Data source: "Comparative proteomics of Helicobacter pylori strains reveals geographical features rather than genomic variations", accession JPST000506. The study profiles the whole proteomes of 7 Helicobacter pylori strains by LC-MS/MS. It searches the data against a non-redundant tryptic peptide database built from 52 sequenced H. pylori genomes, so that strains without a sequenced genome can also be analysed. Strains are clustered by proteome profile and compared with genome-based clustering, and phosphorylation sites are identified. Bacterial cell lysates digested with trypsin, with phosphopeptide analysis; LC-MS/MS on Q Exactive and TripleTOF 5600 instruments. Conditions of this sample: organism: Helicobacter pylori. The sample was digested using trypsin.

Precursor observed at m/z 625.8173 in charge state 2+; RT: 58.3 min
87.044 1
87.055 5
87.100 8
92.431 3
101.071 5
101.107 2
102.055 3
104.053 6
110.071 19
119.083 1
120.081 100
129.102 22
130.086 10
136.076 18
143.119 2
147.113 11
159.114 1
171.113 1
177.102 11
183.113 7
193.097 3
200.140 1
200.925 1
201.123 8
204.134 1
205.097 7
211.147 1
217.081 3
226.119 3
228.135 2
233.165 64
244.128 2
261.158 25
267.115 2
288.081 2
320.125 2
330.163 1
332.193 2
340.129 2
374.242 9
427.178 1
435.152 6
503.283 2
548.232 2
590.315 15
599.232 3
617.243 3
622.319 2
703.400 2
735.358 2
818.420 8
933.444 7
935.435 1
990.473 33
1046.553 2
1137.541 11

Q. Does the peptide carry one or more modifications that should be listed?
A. No modification to report.

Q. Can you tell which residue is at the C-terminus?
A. K, lysine.

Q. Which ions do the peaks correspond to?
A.
- y1, 147.113
- y3, 374.242
- y4, 503.283
- y5, 590.315
- y6, 703.400
- y7, 818.420
- y8, 933.444
- y10, 1137.541
- b2, 261.158
- b5, 548.232
- b9, 990.473
- y1-H2O, 129.102
- y1-NH3, 130.086
- y2-NH3, 244.128
- a2, 233.165
- int(FG-CO), 177.102
- int(IS-H2O), 183.113
- int(LN-CO), 200.140
- int(IS), 201.123
- int(FG), 205.097
- int(SE), 217.081
- int(LN), 228.135
- int(GDD), 288.081
- int(FGD), 320.125
- int(ISE), 330.163
- int(FGDD), 435.152
- immonium N, 87.055
- immonium K, 101.107
- immonium E, 102.055
- immonium F, 120.081

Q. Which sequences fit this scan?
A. IFGDDISELNK
Estimated probability: 99%

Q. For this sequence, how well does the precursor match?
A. The calculated m/z is 625.8168, so the error is +0.8 ppm.